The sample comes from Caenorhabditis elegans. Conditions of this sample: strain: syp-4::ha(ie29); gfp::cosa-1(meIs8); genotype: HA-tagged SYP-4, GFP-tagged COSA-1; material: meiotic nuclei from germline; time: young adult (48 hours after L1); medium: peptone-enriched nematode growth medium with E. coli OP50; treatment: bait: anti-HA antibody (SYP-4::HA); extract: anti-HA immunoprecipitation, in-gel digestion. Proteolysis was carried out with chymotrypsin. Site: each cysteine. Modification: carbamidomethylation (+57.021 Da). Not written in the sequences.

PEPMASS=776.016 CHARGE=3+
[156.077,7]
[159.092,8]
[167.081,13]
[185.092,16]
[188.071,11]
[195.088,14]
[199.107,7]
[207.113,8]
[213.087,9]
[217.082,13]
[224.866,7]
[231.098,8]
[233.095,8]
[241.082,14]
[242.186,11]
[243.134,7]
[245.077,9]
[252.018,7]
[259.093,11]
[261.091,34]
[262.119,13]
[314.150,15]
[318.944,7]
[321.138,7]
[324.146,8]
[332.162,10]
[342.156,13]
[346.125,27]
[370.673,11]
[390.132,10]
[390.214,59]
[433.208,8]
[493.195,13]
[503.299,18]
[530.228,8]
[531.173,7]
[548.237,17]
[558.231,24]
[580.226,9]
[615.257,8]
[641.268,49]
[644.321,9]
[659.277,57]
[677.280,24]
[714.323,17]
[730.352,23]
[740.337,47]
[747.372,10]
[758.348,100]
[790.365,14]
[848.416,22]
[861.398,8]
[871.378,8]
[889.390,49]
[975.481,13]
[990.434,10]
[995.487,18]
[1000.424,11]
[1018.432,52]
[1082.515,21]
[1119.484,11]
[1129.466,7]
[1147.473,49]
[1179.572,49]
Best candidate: HGFSETVMEEPSFTDEIKGW
Confidence: very high
PTMs: none
Formula: C104H148N24O35S
Monoisotopic mass: 2325.0260 Da
Share of listed intensity explained: 87%
Bonds covered: 15 of 19
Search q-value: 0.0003
Source protein: Putative UDP-glucuronosyltransferase ugt-46 (ugt-46, Q10941)
Protein positions: 88-107
Species: Caenorhabditis elegans
Observed mass: 2325.026 Da
Fragment matches:
262.119,y2 +GW
390.214,y3 +K
503.299,y4 +I
747.372,y6 +DE
848.416,y7 +T
995.487,y8 +F
1082.515,y9 +S
1179.572,y10 +P
195.088,b2 +HG
342.156,b3 +F
558.231,b5 +SE
659.277,b6 +T
758.348,b7 +V
889.390,b8 +M
1018.432,b9 +E
1147.473,b10 +E
324.146,b3-18
641.268,b6-18
321.138,b6-18^2
740.337,b7-18
370.673,b7-18^2
871.378,b8-18
1000.424,b9-18
1129.466,b10-18
730.352,a7
861.398,a8
990.434,a9
1119.484,a10
167.081,int(PS-18)
185.092,int(PS)
213.087,int(ET-18)
217.082,int(SE)
231.098,int(ET)
233.095,int(ME-28)
241.082,int(EE-18)
242.186,int(IK)
243.134,int(EI)
245.077,int(DE)
259.093,int(EE)
261.091,int(ME)
332.162,int(TVM)
346.125,int(TDE)
390.132,int(MEE)
433.208,int(PSFT)
493.195,int(FTDE)
548.237,int(PSFTD)
677.280,int(PSFTDE)
159.092,imm(W)